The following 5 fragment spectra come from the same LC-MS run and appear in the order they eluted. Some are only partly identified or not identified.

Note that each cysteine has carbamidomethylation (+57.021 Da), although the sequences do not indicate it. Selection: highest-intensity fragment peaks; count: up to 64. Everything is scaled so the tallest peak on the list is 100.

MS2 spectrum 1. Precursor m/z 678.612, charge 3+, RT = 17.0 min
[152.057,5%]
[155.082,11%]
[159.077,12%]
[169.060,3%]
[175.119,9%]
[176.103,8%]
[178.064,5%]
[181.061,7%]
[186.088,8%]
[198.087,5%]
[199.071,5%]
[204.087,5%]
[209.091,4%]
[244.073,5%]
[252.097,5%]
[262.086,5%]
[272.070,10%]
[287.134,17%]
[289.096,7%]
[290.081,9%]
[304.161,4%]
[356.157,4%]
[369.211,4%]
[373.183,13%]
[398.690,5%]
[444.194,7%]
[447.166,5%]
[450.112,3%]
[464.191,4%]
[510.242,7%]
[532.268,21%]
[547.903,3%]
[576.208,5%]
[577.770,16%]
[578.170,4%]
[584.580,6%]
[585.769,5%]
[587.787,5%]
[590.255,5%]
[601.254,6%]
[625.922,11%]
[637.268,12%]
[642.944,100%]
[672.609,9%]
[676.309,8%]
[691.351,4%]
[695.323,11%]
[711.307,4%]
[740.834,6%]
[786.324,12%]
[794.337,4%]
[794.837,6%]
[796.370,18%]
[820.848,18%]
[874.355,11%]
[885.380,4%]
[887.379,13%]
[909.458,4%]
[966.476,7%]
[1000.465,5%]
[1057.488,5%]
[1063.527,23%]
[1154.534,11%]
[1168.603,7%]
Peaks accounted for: 175.12 y1 | 304.16 y2 | 464.19 y3 | 601.25 y4 | 786.32 y6 | 887.38 y7 | 444.19 y7^2 | 1000.47 y8 | 1057.49 y9 | 585.77 y10^2 | 794.34 y13^2 | 874.36 y14^2 | 625.92 y15^3 | 159.08 b2 | 287.13 b3 | 447.17 b4 | 576.21 b5 | 711.31 y5-H2O | 356.16 y5-H2O^2 | 672.61 prec-H2O^3 | 450.11 internal CEC | 578.17 internal QCEC | 794.84 y13^2+i
Possible sequences:
1) TGQCECQP(+15.99)GITGQHCER, probability 0.40
2) anything else, probability 0.60
Observed mass: 2032.814 Da

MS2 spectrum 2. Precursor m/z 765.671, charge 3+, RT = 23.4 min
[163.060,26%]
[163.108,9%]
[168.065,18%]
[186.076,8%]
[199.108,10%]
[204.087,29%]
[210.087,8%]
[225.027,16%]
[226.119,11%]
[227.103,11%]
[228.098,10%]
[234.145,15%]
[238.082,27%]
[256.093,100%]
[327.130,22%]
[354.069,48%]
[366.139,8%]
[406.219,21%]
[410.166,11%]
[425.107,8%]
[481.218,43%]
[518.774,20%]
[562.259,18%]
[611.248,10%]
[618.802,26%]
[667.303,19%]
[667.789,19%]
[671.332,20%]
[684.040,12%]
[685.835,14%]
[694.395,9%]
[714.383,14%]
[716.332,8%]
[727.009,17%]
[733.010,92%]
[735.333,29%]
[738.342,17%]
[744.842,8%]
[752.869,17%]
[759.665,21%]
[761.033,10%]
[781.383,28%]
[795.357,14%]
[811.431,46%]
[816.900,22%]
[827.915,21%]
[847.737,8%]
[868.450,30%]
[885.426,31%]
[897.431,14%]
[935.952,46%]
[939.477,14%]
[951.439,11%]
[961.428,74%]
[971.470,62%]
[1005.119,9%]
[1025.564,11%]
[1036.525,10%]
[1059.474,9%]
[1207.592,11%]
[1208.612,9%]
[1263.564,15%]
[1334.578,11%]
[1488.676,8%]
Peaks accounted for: 234.15 y2 | 735.33 y6 | 961.43 y8 | 481.22 y8^2 | 685.84 y12^2 | 827.92 y15^2 | 885.43 y16^2 | 935.95 y17^2 | 971.47 y18^2 | 225.03 b2 | 354.07 b3 | 425.11 b4 | 611.25 b12^2 | 1334.58 b13 | 667.79 b13^2 | 671.33 y6-CH4SO | 897.43 y8-CH4SO | 939.48 y18-CH4SO^2 | 256.09 b3-H3PO4 | 327.13 b4-H3PO4 | 562.26 b12-H3PO4^2 | 618.80 b13-H3PO4^2 | 733.01 prec-H3PO4^3 | 759.67 prec-H2O^3 | 199.11 internal PE-CO | 226.12 internal PQ | 227.10 internal PE
Possible sequences:
1) S(+79.97)GEATDGARPQALPEPM(+15.99)QESK, probability 0.80
2) S(+79.97)GEATDGARPQALPEP(+15.99)MQESK, probability 0.20
The fragments leave the site open.
Observed mass: 2293.991 Da

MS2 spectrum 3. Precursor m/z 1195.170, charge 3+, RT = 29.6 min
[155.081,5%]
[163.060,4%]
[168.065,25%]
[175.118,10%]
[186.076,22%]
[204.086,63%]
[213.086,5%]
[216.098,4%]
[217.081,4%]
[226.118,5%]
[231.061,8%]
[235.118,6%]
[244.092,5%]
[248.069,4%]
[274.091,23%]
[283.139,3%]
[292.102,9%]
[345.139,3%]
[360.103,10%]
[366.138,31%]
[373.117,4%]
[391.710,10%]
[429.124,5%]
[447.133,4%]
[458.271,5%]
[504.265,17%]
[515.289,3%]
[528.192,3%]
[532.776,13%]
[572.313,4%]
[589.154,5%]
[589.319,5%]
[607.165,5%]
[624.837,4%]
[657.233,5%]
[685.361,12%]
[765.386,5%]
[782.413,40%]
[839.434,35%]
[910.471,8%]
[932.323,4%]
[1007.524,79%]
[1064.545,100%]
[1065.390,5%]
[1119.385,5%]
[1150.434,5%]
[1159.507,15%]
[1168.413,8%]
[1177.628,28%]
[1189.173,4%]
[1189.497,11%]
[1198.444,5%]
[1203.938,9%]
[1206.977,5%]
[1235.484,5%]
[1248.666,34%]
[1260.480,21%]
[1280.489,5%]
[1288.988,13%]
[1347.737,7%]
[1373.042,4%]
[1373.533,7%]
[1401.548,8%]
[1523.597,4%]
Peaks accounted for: 175.12 y1 | 458.27 y4 | 515.29 y5 | 572.31 y6 | 685.36 y7 | 782.41 y8 | 391.71 y8^2 | 839.43 y9 | 910.47 y10 | 1007.52 y11 | 504.27 y11^2 | 1064.55 y12 | 532.78 y12^2 | 1177.63 y13 | 589.32 y13^2 | 1248.67 y14 | 624.84 y14^2 | 1347.74 y15 | 231.06 b2 | 360.10 b3 | 447.13 b4 | 607.17 b5 | 932.32 b8 | 1168.41 b20^2 | 1203.94 b21^2 | 1260.48 b22^2 | 1288.99 b23^2 | 1373.04 b25^2 | 1401.55 b26^2 | 765.39 y8-NH3 | 429.12 b4-H2O | 589.15 b5-H2O | 1280.49 b23-NH3^2 | 1189.17 prec-H2O^3 | 1189.50 prec-NH3^3 | 155.08 internal GP | 213.09 internal PD | 216.10 internal TN | 217.08 internal ES | 226.12 internal GPA | 244.09 internal NE | 248.07 internal SC | 283.14 internal GPAG | 345.14 internal ETN | 373.12 internal CPD | 1373.53 b25^2+i
Possible sequences:
1) DDESCPDLP(+15.99)HSCSCSETNEVALGPAGPP(+15.99)GGP(+15.99)GLR, probability 0.55
2) DDESCP(+15.99)DLPHSCSCSETNEVALGPAGPP(+15.99)GGP(+15.99)GLR, probability 0.05
3) DDESCPDLPH(+15.99)SCSCSETNEVALGPAGPP(+15.99)GGP(+15.99)GLR, probability 0.05
4) anything else, probability 0.35
The fragments leave the site open.
Observed mass: 3582.488 Da

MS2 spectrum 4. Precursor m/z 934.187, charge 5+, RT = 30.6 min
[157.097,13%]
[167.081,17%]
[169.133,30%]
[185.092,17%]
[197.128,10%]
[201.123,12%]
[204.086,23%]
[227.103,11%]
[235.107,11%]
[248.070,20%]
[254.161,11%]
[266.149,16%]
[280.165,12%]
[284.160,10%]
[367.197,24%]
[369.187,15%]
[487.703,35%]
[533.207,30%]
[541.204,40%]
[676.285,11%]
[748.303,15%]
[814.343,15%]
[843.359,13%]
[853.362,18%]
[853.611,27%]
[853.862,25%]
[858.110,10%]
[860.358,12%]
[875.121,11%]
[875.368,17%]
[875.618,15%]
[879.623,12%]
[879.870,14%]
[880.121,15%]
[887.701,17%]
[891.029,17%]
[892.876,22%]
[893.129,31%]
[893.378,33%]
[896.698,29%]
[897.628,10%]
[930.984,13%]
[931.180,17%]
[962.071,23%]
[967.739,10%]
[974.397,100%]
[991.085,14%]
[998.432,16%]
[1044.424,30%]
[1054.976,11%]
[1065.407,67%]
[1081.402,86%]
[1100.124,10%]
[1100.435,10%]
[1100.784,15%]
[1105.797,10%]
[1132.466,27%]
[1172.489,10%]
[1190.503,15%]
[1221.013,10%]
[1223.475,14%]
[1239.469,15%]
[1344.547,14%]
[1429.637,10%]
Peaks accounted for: 1081.40 y9 | 541.20 y9^2 | 1239.47 y11 | 254.16 b2 | 369.19 b3 | 676.29 b5 | 998.43 b16^2 | 1054.98 b17^2 | 1221.01 b20^2 | 814.34 b20^3 | 843.36 b21^3 | 1344.55 b22^2 | 896.70 b22^3 | 962.07 b24^3 | 991.09 b25^3 | 1044.42 b26^3 | 1105.80 b28^3 | 1172.49 b30^3 | 266.15 internal PVS-H2O | 284.16 internal PVS
Possible sequences:
1) RPDFCPLQCPAHSHYELCGDSCPVSCPSLSAP(+15.99)EGCESACR, probability 0.20
2) RPDFCPLQCPAHSHYELCGDSCP(+15.99)VSCPSLSAPEGCESACR, probability 0.10
3) RPDFCPLQCPAHSHYELCGDSCPVSCP(+15.99)SLSAPEGCESACR, probability 0.10
4) anything else, probability 0.60
The fragments leave the site open.
Observed mass: 4665.899 Da

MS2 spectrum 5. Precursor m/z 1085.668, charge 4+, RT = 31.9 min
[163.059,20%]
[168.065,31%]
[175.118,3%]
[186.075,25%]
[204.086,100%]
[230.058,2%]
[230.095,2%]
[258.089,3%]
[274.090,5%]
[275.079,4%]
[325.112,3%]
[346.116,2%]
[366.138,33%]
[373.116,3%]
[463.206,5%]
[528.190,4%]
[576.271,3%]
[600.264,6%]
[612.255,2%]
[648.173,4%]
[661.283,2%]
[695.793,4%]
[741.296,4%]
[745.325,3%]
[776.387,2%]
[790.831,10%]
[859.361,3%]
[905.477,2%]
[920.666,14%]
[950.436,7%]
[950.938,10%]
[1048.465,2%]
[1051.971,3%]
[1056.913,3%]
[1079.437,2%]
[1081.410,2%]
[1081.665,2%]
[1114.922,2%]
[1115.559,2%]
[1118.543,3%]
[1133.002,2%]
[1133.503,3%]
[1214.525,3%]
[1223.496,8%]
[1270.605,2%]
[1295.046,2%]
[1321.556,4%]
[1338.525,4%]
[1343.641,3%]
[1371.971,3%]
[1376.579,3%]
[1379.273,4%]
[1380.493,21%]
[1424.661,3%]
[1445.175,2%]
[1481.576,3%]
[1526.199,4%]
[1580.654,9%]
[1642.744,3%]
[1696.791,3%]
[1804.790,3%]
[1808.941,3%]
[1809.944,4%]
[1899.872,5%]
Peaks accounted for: 175.12 y1 | 463.21 y3 | 600.26 y4 | 859.36 y6 | 1079.44 y8 | 1223.50 y10 | 612.26 y10^2 | 1338.53 y11 | 1380.49 y23^2 | 920.67 y23^3 | 275.08 b2 | 346.12 b3 | 1048.47 b9 | 1321.56 b12 | 661.28 b12^2 | 1481.58 b13 | 741.30 b13^2 | 1580.65 b14 | 790.83 b14^2 | 1371.97 y23-NH3^2 | 1081.41 prec-NH3^4 | 373.12 internal PCD | 648.17 internal PCDCN(+0.98) | 1081.67 prec-NH3^4+i
Possible sequences:
1) CNAGFFHTLSGECVPCDCN(+0.98)GNSNECLDGSGYCVHCQR, probability 0.80
2) anything else, probability 0.20
Observed mass: 4338.643 Da

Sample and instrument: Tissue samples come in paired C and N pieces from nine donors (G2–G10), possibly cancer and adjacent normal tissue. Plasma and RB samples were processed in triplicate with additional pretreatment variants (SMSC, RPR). Cleaved with trypsin. Spectra were acquired by HCD fragmentation.